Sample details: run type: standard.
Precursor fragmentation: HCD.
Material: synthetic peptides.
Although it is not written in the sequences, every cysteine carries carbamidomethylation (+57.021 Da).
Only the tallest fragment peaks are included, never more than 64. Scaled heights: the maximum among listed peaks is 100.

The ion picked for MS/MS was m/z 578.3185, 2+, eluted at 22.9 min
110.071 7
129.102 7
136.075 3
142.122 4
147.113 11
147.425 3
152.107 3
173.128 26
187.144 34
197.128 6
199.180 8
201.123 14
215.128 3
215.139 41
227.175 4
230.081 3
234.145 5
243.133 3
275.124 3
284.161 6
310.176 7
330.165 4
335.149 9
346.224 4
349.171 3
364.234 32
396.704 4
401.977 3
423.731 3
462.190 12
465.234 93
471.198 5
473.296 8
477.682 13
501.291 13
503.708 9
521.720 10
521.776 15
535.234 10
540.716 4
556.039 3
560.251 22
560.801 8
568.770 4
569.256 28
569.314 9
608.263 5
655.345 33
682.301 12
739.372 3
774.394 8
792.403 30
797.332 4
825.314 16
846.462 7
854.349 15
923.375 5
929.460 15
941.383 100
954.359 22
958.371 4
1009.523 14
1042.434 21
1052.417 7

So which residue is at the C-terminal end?
K (lysine).

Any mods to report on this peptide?
No modifications to list.

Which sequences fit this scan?
LLHHPTFYK 99%

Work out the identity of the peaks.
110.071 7 immonium H
129.102 7 y1-18
136.075 3 immonium Y
142.122 4 n/a
147.113 11 y1
147.425 3 n/a
152.107 3 n/a
173.128 26 n/a
187.144 34 n/a
197.128 6 n/a
199.180 8 a2
201.123 14 n/a
215.128 3 n/a
215.139 41 n/a
227.175 4 b2
230.081 3 n/a
234.145 5 n/a
243.133 3 n/a
275.124 3 n/a
284.161 6 n/a
310.176 7 y2
330.165 4 n/a
335.149 9 n/a
346.224 4 b3-18
349.171 3 n/a
364.234 32 b3
396.704 4 y6(2+)
401.977 3 n/a
423.731 3 b7(2+)
462.190 12 n/a
465.234 93 y7(2+)
471.198 5 n/a
473.296 8 a4
477.682 13 n/a
501.291 13 b4
503.708 9 n/a
521.720 10 n/a
521.776 15 y8(2+)
535.234 10 n/a
540.716 4 n/a
556.039 3 n/a
560.251 22 n/a
560.801 8 n/a
568.770 4 n/a
569.256 28 n/a
569.314 9 parent-18(2+)
608.263 5 n/a
655.345 33 y5
682.301 12 n/a
739.372 3 n/a
774.394 8 y6-18
792.403 30 y6
797.332 4 n/a
825.314 16 n/a
846.462 7 b7
854.349 15 n/a
923.375 5 n/a
929.460 15 y7
941.383 100 n/a
954.359 22 n/a
958.371 4 n/a
1009.523 14 b8
1042.434 21 n/a
1052.417 7 n/a